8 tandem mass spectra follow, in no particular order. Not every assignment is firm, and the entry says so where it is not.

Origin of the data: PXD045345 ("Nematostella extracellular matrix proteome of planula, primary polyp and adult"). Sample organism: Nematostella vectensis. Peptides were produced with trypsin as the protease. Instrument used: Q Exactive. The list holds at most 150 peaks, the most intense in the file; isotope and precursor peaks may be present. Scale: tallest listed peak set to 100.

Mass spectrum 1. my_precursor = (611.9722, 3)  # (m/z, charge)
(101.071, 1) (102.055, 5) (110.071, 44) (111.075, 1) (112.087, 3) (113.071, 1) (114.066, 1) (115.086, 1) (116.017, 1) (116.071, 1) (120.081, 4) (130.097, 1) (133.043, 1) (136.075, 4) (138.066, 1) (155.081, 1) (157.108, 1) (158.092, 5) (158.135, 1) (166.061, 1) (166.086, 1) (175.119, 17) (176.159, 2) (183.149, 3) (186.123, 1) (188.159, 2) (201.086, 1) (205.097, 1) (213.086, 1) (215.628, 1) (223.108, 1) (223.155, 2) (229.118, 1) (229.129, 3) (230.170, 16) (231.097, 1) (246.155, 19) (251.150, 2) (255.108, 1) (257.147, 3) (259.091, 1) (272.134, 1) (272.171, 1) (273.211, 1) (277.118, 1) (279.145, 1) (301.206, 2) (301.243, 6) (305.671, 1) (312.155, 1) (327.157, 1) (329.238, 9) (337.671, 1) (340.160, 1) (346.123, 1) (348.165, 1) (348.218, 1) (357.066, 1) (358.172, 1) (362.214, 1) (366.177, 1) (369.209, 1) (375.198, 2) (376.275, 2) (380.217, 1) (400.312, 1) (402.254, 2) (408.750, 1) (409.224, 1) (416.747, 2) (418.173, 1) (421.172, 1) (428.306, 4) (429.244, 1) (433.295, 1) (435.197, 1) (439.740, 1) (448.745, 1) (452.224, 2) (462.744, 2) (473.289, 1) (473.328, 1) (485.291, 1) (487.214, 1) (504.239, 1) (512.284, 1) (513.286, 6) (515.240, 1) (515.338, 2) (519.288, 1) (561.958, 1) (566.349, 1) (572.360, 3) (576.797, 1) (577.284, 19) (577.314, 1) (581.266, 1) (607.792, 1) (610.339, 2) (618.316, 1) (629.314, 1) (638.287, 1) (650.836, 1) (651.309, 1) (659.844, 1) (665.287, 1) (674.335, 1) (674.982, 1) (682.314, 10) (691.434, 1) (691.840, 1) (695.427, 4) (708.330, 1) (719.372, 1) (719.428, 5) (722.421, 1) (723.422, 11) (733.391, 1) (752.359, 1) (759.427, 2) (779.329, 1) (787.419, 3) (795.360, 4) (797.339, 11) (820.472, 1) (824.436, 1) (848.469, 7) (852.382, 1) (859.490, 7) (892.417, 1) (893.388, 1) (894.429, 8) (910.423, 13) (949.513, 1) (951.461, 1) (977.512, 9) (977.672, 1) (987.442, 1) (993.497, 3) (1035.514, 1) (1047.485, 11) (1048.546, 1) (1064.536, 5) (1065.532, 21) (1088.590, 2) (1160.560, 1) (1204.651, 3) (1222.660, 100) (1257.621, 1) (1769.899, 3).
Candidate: no peptide assigned

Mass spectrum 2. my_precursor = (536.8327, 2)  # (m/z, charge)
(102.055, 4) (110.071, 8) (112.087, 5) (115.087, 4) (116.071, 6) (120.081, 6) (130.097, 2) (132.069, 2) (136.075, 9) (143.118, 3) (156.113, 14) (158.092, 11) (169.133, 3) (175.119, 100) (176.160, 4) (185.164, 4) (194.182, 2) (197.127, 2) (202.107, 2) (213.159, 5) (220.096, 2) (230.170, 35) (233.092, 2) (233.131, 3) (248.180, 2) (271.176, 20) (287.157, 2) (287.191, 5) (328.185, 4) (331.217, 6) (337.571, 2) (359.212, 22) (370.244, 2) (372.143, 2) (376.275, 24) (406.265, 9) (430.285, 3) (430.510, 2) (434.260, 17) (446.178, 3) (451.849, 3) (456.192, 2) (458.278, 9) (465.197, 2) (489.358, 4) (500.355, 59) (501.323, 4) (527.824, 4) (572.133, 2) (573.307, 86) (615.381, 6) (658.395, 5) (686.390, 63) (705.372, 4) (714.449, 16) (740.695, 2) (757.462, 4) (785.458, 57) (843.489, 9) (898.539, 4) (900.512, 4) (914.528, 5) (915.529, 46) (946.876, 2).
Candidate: (tmt)-EVDLVIR [0.90]
PTMs: a TMT 6/10/11-plex tag on the N-terminus | Chemical formula: C45[13C]4H86N11[15N]O14 | Mass error: +1.6 ppm | Cleavages seen: 6 of 6 | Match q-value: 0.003 | Species: Nematostella vectensis
Fragment annotation:
y1 175.119
b3 573.307
b4 686.390
y4 500.355
b5 785.458
intact tag 230.170
b1 359.212
y2-NH3 271.176
y6 714.449
y1-NH3 158.092
b2 458.278
a1 331.217
y5 615.381
R-NH3 immonium 112.087
a4 658.395
internal-LV 213.159
internal-LV-CO 185.164
E immonium 102.055
a5 757.462
b6 898.539
internal-VDL 328.185
precursor-H2O(2+) 527.824
a2 430.285
y3-NH3 370.244

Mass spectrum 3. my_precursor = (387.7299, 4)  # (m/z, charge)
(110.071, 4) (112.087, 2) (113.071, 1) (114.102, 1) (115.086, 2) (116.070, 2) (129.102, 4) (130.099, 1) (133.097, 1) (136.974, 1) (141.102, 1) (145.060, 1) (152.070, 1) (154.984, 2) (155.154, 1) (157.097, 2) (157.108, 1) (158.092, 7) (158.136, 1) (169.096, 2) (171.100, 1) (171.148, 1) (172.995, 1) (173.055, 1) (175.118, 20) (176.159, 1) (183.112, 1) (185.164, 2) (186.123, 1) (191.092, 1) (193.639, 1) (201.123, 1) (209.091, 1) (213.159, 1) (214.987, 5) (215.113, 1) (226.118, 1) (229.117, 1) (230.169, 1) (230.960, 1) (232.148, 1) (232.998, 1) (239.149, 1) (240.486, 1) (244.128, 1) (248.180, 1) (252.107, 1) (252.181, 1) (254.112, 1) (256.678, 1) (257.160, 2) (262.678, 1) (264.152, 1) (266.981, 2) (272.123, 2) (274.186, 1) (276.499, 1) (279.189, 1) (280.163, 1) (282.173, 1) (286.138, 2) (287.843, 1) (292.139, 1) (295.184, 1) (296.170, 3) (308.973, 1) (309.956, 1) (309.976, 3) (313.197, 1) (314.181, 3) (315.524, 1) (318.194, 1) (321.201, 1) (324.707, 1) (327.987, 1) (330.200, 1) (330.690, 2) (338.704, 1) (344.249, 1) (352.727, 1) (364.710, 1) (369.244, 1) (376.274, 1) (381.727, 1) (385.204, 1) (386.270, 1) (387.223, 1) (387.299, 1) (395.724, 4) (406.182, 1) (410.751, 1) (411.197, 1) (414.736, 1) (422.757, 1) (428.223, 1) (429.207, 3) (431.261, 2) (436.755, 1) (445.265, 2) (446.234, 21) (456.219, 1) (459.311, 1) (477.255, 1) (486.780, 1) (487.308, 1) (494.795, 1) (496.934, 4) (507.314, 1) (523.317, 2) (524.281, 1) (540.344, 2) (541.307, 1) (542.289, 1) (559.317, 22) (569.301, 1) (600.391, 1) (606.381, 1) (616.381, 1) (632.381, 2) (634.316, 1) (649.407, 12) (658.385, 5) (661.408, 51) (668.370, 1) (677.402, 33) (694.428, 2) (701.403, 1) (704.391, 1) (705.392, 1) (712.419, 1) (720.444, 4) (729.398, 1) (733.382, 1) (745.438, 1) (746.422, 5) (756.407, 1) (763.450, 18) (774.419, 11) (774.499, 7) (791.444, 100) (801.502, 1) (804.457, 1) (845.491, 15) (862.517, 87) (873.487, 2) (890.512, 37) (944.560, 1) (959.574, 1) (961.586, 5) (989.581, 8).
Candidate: (tmt)-RPGHNVVIDGVR [0.98]
PTMs: a TMT 6/10/11-plex tag on the N-terminus | Chemical formula: C64[13C]4H115N22[15N]O18 | Mass error: +0.6 ppm | Cleavages seen: 9 of 11 | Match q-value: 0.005
Fragment annotation:
b5 791.444
a6 862.517
b6 890.512
b4 677.402
y5 559.317
y4 446.234
y1 175.118
a5 763.450
a4 649.407
b5-NH3 774.419
b7 989.581
y1-NH3 158.092
y6 658.385
a7 961.586
H immonium 110.071
internal-GV-CO 129.102
y4-NH3 429.207
y3-NH3 314.181
b4-NH3(2+) 330.690
internal-VI-CO 185.164
internal-IDG 286.138
b3-NH3 523.317
y2-NH3 257.160
b3 540.344
internal-GV 157.097
R-NH3 immonium 112.087
internal-DGV 272.123
b6-NH3 873.487
internal-ID 229.117
y2 274.186
y5-H2O 541.307
internal-DG 173.055
y4-H2O 428.223
y5-NH3 542.289
intact tag 230.169
internal-VIDG 385.204
b6-H2O(2+) 436.755
b4-H2O(2+) 330.200
internal-ID-CO 201.123
internal-PGHN 406.182
internal-VI 213.159
b7-NH3(2+) 486.780
y1-H2O 157.108
b1(2+) 193.639
internal-HN 252.107
y3-H2O 313.197
y5(2+) 280.163
y10-H2O(2+) 524.281
internal-DG-CO 145.060
internal-PGH 292.139

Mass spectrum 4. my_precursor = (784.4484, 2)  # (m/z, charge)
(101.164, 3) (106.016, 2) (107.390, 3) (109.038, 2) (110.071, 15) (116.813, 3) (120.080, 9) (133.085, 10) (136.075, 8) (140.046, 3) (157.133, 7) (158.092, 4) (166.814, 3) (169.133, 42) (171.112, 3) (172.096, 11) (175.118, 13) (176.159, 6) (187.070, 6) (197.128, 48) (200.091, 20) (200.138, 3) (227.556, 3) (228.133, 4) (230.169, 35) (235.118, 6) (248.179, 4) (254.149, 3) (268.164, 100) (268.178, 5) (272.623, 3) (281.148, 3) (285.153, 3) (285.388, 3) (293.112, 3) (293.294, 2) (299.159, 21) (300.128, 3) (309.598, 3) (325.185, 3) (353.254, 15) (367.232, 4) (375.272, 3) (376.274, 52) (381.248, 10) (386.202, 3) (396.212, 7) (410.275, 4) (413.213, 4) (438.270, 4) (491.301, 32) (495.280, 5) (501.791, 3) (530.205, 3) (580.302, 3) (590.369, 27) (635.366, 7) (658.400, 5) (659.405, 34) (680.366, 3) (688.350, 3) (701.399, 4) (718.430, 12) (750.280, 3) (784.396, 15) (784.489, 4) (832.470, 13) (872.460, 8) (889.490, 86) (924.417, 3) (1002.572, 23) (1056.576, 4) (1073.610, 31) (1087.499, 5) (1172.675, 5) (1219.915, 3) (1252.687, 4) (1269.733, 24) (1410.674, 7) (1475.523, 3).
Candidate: unknown

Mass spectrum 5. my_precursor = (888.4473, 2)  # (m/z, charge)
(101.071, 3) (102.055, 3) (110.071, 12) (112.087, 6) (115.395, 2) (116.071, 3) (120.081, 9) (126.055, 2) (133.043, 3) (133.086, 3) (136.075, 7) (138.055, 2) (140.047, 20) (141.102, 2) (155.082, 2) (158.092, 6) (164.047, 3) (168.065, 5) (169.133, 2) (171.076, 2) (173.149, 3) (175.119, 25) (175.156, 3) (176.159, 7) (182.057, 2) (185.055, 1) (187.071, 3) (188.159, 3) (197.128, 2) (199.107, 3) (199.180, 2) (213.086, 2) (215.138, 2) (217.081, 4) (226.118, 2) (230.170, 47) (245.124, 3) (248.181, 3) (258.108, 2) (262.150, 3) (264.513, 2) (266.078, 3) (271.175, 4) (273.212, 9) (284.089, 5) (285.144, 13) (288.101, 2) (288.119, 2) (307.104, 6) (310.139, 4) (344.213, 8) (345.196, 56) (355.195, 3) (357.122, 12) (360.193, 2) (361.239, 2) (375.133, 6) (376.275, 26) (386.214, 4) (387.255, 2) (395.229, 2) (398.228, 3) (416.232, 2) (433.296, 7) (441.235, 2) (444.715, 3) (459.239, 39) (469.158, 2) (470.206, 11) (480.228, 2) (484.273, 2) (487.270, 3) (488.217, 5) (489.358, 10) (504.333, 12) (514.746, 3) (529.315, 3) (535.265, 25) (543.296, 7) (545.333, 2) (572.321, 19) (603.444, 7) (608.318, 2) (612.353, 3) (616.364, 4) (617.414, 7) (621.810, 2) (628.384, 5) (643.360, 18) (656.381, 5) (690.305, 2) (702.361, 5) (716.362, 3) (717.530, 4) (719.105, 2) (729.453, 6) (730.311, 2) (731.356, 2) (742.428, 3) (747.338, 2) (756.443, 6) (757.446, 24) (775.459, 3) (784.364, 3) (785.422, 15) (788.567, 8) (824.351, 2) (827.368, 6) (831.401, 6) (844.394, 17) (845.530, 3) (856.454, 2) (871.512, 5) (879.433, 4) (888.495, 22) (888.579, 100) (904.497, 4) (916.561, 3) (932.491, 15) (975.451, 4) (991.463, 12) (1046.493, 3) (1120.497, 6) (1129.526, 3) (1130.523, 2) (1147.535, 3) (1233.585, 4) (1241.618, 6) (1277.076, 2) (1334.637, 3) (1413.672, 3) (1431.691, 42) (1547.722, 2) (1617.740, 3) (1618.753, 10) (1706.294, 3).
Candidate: (tmt)-DPTIEFPPDLC(cam)SR [0.99]
PTMs: a TMT 6/10/11-plex tag on the N-terminus and carbamidomethylation on C11 | Chemical formula: C75[13C]4H123N18[15N]O25S | Mass error: +2.1 ppm | Cleavages seen: 10 of 12 | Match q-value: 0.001
Fragment annotation:
b1 345.196
intact tag 230.170
y12 1431.691
y4 535.265
y1 175.119
y7 844.394
b5 785.422
b6 932.491
y8 991.463
F immonium 120.081
b3 543.296
y1-NH3 158.092
b9 1241.618
y7-NH3 827.368
y9 1120.497
R-NH3 immonium 112.087
a4 628.384
b4 656.381
precursor-H2O(2+) 879.433
internal-PPD 310.139
y10 1233.585
a6 904.497
y2 262.150
y12-H2O 1413.672
E immonium 102.055
y11 1334.637
C(cam) immonium 133.043
y2-NH3 245.124
internal-PTIE 441.235
y6 747.338
y6-NH3 730.311

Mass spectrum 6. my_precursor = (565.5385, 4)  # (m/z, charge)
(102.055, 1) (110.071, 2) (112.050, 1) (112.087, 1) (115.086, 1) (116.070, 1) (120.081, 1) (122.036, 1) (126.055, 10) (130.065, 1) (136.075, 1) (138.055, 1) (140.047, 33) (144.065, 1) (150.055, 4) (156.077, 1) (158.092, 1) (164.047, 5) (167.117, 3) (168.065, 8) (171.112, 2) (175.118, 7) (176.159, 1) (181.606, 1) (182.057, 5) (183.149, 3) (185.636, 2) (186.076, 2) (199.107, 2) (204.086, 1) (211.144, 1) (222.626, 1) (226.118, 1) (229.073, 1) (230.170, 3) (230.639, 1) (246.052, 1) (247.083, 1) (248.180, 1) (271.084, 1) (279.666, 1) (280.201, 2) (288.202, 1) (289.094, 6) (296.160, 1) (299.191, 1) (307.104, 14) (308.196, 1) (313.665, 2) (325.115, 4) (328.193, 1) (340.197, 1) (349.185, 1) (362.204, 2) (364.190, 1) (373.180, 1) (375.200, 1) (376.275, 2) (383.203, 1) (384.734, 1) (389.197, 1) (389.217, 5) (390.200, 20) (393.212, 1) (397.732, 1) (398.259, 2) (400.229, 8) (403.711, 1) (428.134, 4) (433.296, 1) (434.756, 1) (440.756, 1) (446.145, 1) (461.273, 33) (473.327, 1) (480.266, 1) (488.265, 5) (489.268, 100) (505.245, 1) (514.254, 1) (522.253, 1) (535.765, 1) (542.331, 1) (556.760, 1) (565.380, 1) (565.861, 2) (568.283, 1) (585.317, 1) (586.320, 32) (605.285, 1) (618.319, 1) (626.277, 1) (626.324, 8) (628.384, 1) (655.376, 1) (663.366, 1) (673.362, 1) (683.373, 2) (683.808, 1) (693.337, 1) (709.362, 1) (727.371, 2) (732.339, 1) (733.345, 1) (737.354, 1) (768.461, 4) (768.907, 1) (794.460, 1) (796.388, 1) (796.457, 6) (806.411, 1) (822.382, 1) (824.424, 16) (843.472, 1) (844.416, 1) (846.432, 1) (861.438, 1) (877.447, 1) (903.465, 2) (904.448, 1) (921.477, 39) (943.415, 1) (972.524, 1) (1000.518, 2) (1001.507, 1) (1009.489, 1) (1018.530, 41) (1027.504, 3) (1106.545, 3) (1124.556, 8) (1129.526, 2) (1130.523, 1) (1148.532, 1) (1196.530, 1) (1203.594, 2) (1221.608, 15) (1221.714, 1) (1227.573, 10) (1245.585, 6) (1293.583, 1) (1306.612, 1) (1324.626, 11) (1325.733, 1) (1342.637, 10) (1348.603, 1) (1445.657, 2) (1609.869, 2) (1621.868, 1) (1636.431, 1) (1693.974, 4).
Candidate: not identified

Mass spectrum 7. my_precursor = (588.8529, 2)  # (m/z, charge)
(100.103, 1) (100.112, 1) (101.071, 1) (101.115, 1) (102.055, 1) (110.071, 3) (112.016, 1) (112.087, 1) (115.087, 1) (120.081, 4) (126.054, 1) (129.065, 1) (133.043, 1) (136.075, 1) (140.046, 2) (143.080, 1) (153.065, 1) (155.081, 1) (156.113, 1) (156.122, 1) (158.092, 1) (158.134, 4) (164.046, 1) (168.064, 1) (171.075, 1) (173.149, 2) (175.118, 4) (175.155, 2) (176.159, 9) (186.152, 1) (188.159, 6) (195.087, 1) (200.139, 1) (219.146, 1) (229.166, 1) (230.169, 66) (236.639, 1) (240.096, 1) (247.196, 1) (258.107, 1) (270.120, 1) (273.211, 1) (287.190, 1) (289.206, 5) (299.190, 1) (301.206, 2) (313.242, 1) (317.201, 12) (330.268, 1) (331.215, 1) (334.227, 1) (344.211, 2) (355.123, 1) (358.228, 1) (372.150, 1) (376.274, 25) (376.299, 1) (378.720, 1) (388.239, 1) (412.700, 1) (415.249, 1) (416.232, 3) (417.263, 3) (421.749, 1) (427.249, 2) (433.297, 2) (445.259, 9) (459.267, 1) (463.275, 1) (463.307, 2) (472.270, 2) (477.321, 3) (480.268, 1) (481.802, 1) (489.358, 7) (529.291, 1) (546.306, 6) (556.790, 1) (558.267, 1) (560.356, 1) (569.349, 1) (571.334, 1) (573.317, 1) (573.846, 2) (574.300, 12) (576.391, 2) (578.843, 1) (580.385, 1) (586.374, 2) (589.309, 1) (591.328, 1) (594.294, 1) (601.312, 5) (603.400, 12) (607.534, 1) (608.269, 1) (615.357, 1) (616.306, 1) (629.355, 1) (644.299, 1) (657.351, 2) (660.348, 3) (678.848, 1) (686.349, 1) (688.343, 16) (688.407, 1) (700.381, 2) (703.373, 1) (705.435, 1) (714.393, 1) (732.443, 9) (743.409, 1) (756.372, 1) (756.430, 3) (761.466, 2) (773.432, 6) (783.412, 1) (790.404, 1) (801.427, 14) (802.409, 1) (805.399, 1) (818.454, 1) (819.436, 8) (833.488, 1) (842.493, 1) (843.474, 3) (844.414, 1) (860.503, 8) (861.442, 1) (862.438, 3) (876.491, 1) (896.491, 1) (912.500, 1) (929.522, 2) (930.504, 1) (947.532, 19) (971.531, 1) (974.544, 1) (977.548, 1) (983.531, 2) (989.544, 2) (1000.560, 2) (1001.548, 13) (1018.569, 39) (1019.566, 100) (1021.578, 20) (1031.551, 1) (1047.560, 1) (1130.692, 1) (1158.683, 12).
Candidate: (tmt)-ADANVTK(tmt) [0.25]
Fragment annotation:
intact tag 230.169
y1 376.274
b6 801.427
a6 773.432
b4 601.312
b2 416.232
y2 477.321
y3 576.391
b1 301.206
y5 761.466
b5 700.381
a1 273.211
y6 876.491
a4 573.317
b6-H2O 783.412
a2 388.239

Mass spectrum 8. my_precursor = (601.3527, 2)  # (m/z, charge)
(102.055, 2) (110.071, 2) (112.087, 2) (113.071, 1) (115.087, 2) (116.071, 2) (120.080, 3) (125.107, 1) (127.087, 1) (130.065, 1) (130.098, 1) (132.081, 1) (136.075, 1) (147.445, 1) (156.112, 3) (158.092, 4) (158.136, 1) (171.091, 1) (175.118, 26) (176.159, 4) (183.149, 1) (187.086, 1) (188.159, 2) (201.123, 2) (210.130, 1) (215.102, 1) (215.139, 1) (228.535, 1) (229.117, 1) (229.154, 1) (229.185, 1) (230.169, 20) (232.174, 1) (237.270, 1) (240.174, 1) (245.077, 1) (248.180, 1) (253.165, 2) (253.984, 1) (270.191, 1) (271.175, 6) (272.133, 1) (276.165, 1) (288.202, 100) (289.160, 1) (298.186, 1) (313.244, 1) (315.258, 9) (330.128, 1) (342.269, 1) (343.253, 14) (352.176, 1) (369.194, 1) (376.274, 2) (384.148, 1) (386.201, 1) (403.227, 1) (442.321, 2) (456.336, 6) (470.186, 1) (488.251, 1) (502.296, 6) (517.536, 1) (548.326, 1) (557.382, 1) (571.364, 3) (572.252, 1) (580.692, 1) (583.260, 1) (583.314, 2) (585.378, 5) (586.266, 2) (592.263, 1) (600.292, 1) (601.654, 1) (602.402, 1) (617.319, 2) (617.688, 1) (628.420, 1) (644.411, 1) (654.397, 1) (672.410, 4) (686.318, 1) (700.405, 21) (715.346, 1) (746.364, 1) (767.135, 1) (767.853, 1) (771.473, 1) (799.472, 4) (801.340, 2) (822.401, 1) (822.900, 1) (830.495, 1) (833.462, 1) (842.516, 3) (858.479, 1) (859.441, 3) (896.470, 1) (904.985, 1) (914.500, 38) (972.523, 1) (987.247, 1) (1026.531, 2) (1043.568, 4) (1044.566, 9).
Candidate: (tmt)-ILEDVDIR [0.90]
PTMs: a TMT 6/10/11-plex tag on the N-terminus | Chemical formula: C50[13C]4H93N12[15N]O17 | Mass error: -0.7 ppm | Cleavages seen: 7 of 7 | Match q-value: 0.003 | Species: Nematostella vectensis
Fragment annotation:
y2 288.202
b6 914.500
y1 175.118
b4 700.405
intact tag 230.169
b1 343.253
a1 315.258
y2-NH3 271.175
y4 502.296
b2 456.336
b3 585.378
y1-NH3 158.092
a4 672.410
b5 799.472
y7 859.441
y5 617.319
internal-DI-CO 201.123
R-NH3 immonium 112.087
E immonium 102.055
a5 771.473
internal-DVD 330.128
y2-H2O 270.191
y3-NH3 386.201
internal-ED 245.077
internal-DI 229.117
a3 557.382
y6 746.364
internal-DV 215.102
y3 403.227